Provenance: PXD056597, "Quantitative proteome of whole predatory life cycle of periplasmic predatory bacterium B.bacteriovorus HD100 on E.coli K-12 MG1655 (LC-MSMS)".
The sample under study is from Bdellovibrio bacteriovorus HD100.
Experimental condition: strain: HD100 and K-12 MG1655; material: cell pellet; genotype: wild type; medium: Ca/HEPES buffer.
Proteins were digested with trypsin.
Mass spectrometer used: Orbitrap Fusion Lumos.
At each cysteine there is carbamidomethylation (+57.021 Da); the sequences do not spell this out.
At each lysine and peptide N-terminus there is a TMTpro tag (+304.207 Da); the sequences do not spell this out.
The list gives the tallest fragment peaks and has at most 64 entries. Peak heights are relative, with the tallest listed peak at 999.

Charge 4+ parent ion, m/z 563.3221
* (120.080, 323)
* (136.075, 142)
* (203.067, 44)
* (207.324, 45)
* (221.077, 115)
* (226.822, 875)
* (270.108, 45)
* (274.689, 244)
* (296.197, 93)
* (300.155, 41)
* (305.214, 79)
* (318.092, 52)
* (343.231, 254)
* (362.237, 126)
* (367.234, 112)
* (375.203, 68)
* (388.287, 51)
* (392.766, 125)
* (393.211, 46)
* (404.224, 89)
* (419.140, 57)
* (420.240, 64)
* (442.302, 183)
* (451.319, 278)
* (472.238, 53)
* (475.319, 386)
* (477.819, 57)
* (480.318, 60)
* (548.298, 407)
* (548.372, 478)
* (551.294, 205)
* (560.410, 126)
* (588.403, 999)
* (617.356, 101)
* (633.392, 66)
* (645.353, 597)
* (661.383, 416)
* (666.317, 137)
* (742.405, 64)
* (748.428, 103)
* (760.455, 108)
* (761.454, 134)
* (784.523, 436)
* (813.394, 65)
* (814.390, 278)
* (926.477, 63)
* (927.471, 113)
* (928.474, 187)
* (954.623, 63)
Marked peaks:
y1 451.319
y2 548.372
y2++ 274.689
b1 362.237
b4 645.353
b5 742.405
a4 617.356
internal-PPPT 393.211
imm. F 120.080
imm. Y 136.075
whole tag 305.214
Candidate peptides:
1. GPGEPPPTLLEYFPK - strong
PTMs: only the fixed ones; Molecular formula: C95[13C]14H166N18[15N]4O28; Monoisotopic mass: 2249.2593 Da; Error: -0.0 ppm; Matched intensity: 27%; Bonds covered: 5 of 14; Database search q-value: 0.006; Species: Bdellovibrio bacteriovorus; Order not shown by the fragments: P2-E4, P6-F13
Probable second peptide in the scan: DQLVLFDFGATR (3+, m/z 562.64): y4 404.224, b2 548.298, y5 551.294, b3 661.383, y6 666.317, b4 760.455, y8 926.477